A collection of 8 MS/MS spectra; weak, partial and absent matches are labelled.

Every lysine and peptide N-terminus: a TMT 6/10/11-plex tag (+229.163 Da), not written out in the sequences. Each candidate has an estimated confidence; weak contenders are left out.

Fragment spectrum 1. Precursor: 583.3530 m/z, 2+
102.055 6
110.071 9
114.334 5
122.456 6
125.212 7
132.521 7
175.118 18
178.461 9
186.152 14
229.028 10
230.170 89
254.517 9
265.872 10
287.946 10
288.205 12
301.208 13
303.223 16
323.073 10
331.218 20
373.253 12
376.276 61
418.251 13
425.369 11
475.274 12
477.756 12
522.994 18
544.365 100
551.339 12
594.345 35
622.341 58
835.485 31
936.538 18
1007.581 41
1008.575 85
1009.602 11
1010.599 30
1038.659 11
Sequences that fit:
- TSGFPAK - about even, 40%
Fragment assignments:
- cleaved tag, 230.170
- a1, 303.223
- b1, 331.218
- y1, 376.276
- b2, 418.251
- b3, 475.274
- y3, 544.365
- a4, 594.345
- b4, 622.341
- y6, 835.485

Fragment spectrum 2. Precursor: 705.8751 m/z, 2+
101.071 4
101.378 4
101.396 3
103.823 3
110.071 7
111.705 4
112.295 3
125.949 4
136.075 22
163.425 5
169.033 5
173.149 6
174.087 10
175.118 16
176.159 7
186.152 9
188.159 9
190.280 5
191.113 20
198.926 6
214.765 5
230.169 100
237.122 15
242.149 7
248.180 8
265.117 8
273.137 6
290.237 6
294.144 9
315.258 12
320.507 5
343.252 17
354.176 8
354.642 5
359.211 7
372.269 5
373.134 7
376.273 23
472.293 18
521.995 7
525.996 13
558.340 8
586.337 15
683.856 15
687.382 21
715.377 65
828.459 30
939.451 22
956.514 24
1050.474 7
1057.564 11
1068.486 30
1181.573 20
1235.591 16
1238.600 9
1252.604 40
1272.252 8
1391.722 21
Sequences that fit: no reliable match

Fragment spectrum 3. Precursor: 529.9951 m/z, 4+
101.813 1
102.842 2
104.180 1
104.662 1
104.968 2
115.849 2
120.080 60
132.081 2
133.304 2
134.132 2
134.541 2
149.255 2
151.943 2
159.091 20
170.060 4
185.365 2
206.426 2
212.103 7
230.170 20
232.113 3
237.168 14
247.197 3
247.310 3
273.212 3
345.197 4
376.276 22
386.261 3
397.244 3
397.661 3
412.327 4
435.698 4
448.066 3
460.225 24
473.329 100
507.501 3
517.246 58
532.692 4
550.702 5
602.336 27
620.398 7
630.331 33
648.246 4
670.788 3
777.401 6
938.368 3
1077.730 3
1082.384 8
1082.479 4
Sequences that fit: none found

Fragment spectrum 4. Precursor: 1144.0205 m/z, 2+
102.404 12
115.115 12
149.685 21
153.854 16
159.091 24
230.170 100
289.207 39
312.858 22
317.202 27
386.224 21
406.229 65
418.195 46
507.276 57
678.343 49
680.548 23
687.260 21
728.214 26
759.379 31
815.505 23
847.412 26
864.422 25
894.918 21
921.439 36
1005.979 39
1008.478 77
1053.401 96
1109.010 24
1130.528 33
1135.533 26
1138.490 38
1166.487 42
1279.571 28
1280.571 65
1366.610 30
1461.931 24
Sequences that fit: unassigned

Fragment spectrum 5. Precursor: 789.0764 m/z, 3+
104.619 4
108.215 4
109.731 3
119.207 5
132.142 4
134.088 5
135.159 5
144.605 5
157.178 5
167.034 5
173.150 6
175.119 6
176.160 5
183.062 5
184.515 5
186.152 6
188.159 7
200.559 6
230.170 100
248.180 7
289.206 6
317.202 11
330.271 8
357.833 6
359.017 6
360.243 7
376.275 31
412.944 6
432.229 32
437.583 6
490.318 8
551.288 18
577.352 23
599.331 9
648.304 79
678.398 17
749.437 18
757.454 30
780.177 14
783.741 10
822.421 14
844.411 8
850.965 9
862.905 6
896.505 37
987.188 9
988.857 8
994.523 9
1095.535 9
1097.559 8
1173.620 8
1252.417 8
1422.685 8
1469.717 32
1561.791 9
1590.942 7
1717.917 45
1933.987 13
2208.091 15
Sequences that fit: not identified

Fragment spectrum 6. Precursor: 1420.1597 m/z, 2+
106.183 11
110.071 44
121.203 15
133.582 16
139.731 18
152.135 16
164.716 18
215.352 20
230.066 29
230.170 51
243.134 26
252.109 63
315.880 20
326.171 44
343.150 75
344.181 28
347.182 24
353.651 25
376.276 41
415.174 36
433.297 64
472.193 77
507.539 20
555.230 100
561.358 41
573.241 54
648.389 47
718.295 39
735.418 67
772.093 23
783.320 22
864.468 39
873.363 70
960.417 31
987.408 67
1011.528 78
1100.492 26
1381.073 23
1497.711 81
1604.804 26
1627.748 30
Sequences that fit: unidentified

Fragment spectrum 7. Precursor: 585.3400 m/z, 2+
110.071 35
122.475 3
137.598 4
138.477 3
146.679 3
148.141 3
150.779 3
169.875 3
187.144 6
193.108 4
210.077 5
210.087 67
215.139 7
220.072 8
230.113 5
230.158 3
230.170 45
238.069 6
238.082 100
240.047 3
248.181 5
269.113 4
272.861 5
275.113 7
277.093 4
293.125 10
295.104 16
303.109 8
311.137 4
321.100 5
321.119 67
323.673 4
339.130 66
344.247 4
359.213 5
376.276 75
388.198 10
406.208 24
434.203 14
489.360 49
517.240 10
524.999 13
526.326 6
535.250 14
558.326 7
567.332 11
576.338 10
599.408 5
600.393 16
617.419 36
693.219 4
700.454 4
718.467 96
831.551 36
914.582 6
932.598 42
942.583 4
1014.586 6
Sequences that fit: unidentified

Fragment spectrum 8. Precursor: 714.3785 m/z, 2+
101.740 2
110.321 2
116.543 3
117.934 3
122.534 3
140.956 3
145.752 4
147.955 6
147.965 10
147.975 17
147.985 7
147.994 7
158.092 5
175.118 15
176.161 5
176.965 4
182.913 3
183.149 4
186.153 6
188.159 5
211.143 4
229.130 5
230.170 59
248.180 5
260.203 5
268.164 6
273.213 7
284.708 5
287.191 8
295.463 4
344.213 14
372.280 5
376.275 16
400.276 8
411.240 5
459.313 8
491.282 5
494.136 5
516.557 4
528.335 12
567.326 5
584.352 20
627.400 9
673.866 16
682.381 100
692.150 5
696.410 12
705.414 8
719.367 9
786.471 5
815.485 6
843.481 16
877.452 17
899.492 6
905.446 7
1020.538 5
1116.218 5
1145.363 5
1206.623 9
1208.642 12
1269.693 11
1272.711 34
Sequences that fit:
- NFNNWM[Oxidation]K - more likely than not, 75%
Fragment assignments:
- cleaved tag, 230.170
- b1, 344.213
- y1, 376.275
- y2-CH4SO, 459.313
- b2, 491.282
- parent-CH4SO(2+), 682.381
- b4, 719.367
- a5, 877.452
- b5, 905.446

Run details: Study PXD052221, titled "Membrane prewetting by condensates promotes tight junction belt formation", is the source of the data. Species: Canis lupus familiaris. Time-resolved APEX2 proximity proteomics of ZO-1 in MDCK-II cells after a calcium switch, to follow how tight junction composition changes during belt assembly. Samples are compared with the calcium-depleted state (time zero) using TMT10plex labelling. Digestion was done with trypsin. MS instrument: Orbitrap Fusion Lumos.